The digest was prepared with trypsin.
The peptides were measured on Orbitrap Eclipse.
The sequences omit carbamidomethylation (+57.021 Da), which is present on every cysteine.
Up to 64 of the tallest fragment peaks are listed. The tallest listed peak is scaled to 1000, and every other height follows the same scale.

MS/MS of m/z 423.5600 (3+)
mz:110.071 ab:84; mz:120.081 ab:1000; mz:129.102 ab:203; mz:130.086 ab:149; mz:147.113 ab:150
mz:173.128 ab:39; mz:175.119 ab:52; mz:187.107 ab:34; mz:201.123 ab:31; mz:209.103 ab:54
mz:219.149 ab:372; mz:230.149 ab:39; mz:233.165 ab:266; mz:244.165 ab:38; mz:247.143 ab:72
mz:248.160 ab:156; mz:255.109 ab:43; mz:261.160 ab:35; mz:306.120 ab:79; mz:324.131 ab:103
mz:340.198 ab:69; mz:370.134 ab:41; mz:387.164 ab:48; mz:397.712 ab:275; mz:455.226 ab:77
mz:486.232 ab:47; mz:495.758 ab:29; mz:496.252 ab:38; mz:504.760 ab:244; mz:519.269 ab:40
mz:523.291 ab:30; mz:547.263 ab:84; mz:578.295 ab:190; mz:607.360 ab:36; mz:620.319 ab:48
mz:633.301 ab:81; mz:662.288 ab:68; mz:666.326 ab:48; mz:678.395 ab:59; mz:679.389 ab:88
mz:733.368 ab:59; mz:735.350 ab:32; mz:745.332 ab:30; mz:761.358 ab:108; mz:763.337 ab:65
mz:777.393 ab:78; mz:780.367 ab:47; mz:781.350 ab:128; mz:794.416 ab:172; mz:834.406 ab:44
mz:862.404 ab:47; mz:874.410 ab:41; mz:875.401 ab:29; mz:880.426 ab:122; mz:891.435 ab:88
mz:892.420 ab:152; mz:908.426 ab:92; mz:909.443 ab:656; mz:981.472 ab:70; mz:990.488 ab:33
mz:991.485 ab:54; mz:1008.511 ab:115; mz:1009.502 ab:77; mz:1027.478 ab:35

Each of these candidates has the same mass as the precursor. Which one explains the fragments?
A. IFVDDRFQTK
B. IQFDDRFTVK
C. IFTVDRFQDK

A, IFVDDRFQTK. The b and y ion matches total 13 for A, 2 for B and 5 for C.

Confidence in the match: 99%
Ion assignments: 120.081 (F immonium), 909.443 (y7), 219.149 (int FV-CO), 397.712 (y6²⁺), 233.165 (a2), 504.760 (y8²⁺), 129.102 (y1-H2O), 578.295 (y9²⁺), 794.416 (y6), 248.160 (y2), 892.420 (y7-NH3), 147.113 (y1), 130.086 (y1-NH3), 1008.511 (y8), 891.435 (y7-H2O), 679.389 (y5), 547.263 (int DRFQ), 777.393 (y6-NH3), 455.226 (y7²⁺), 247.143 (int FV), 340.198 (y5²⁺), 991.485 (y8-NH3), 387.164 (int DDR), 486.232 (int VDDR), 230.149 (y2-H2O), 261.160 (b2), 523.291 (y4), 495.758 (y8-H2O²⁺)